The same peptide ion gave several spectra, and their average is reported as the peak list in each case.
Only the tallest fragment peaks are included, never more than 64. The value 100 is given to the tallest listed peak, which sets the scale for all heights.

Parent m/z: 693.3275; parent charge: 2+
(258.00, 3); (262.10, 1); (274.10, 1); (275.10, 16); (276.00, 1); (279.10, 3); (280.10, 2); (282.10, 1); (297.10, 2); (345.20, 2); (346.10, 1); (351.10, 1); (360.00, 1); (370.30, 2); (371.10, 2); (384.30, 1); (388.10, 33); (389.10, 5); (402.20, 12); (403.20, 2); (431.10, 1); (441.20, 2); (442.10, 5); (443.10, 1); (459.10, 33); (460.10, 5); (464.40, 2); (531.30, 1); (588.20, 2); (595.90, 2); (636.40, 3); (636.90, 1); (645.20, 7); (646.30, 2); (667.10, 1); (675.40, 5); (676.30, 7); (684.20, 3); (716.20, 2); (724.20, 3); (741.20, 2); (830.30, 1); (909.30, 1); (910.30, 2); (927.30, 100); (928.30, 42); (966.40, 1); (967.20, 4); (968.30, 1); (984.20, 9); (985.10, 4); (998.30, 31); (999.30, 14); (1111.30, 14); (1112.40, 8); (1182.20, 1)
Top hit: NC[Carbamidomethyl]LAPNAGGEPTGK
Certainty: confident
Next best: none close
Mods: carbamidomethylation on C2
Molecular formula: C56H92N18O21S
Matched intensity: 88%
Fragment annotation: 258.00 -> b2-NH3, 275.10 -> b2, 371.10 -> b3-NH3, 388.10 -> b3, 389.10 -> b3 iso1, 402.20 -> y4, 403.20 -> y4 iso1, 442.10 -> b4-NH3, 443.10 -> b4-NH3 iso1, 459.10 -> b4, 460.10 -> b4 iso1, 636.40 -> y13^2, 645.20 -> y7, 646.30 -> y7 iso1, 684.20 -> precursor-H2O^2, 716.20 -> y8, 724.20 -> b7-NH3, 741.20 -> b7, 927.30 -> y10, 928.30 -> y10 iso1, 967.20 -> b10-NH3, 968.30 -> b10-NH3 iso1, 984.20 -> b10, 985.10 -> b10 iso1, 998.30 -> y11, 999.30 -> y11 iso1, 1111.30 -> y12, 1112.40 -> y12 iso1

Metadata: This one is from Escherichia coli. Precursors were fragmented using CID. Fragment masses are of low resolution, good to about 0.5 m/z.